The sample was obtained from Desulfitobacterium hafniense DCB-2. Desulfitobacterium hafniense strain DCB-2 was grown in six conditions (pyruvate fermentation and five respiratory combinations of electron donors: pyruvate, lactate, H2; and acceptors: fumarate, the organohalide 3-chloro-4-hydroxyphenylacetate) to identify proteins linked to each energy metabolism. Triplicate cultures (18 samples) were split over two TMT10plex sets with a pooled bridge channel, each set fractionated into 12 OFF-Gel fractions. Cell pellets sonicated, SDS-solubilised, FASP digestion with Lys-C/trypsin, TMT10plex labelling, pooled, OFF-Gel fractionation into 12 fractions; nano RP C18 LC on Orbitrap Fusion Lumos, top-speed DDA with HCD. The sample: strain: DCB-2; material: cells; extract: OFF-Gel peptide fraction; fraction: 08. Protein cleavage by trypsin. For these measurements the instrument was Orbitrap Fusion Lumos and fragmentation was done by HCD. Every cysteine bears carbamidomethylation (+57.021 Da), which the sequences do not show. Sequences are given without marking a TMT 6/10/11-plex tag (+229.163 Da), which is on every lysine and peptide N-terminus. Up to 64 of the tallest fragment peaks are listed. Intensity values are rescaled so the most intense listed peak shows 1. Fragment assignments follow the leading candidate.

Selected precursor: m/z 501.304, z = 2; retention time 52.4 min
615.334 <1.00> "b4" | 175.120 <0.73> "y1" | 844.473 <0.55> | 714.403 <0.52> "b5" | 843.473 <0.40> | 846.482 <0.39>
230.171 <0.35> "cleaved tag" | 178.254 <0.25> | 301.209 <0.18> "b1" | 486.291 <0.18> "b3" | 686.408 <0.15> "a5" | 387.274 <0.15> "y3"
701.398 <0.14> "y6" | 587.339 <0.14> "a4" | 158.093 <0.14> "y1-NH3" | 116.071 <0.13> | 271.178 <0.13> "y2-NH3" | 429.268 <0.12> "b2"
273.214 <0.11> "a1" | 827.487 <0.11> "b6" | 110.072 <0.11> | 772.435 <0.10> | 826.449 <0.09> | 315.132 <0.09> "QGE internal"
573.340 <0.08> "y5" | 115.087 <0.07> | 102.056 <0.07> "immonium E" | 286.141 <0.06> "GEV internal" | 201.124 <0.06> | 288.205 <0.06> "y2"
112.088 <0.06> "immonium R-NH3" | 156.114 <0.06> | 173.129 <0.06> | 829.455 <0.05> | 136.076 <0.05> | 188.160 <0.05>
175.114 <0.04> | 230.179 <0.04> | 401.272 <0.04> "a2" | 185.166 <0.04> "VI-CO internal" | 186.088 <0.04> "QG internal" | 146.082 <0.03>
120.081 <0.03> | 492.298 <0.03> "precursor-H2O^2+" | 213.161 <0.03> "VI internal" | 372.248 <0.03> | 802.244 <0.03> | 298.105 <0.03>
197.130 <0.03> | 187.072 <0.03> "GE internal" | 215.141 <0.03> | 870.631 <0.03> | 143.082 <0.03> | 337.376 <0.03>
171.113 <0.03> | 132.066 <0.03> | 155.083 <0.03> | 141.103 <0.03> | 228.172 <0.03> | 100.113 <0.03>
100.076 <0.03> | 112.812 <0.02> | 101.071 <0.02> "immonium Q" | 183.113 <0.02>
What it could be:
* AQGEVIR 99%
PTMs: only the fixed ones
Formula: C40[13C]4H77N12[15N]O13
Monoisotopic mass: 1000.5868 Da
Intensity explained: 61%
Backbone bonds with an ion: 6 of 6
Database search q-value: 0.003
Organism: Desulfitobacterium hafniense
Neutral mass: 1000.593 Da
Specificity: one end was not made by the enzyme